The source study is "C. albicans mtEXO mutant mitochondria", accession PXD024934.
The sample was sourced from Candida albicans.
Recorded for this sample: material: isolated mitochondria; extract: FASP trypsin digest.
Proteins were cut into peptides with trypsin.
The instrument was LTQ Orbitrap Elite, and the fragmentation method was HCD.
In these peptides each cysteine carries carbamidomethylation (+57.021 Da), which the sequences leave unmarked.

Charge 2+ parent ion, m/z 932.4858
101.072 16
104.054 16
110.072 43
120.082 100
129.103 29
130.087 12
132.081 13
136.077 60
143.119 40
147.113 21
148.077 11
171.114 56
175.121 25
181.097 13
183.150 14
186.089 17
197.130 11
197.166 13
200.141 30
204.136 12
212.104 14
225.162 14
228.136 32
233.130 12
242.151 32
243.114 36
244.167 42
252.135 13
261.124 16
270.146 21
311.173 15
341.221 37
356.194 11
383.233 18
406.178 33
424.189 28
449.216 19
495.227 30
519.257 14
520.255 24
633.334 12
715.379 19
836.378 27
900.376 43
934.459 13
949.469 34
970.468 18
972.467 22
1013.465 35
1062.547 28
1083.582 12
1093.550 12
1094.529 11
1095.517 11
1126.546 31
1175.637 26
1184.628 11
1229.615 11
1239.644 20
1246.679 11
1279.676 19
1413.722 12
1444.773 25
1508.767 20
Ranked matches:
1) GLANPTALLLSSCM(ox)MLR, probability 0.50
2) GLANPTALLLSSCMM(ox)LR, probability 0.50
Species: Candida albicans; Observed mass: 1862.957 Da
Labelled peaks (top candidate): y1 (175.121), y7 (900.376), y8 (1013.465), y9 (1126.546), y10 (1239.644), y13 (1508.767), b2 (171.114), b3 (242.151), b4 (356.194), y7-CH4SO (836.378), y8-CH4SO (949.469), y9-CH4SO (1062.547), y10-CH4SO (1175.637), y11-CH4SO (1246.679), y13-CH4SO (1444.773), a2 (143.119), int. PTA-H2O (252.135), int. PTA (270.146), int. PTAL (383.233), M immonium (104.054)